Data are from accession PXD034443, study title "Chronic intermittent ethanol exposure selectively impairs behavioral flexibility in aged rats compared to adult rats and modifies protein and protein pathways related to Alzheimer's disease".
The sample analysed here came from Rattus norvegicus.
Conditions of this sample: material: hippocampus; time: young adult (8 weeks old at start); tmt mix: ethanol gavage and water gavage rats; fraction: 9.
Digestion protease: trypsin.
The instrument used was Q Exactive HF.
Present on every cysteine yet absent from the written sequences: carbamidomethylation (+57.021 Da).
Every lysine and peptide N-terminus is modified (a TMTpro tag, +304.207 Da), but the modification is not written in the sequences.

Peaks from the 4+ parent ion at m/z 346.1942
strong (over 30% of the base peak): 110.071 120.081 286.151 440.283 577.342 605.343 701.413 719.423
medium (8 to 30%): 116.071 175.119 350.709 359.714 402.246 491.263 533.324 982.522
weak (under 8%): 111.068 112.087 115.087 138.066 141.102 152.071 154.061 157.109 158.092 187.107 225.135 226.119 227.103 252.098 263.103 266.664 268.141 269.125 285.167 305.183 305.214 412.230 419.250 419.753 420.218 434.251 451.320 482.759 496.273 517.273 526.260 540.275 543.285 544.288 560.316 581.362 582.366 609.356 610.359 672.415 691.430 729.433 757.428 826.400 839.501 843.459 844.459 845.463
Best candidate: HYLFDVQR
ID confidence: 95%
Other possibilities: none in contention
Mods: only the fixed ones; Precursor error: +0.2 ppm; Matched intensity: 59%; Backbone bonds with an ion: 5 of 7; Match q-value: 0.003; Protein: ATP synthase peripheral stalk subunit b, mitochondrial (Atp5pb, P19511); Protein positions: 164-171; Measured neutral mass: 1380.748 Da; Residues the ladder does not order: H1-Y2, V6-Q7
Ions assigned:
y(1) +R	175.119
y(3) +VQ	402.246
y(4) +D	517.273
b(2) +HY	605.343
b(3)^2+ +L	359.714
y(1)-H2O	157.109
y(1)-NH3	158.092
y(2)-H2O	285.167
y(2)-NH3	286.151
b(3)-H2O^2+	350.709
a(2)	577.342
FD internal	263.103
immonium H	110.071
immonium R-NH3	112.087
immonium F	120.081
intact tag	305.214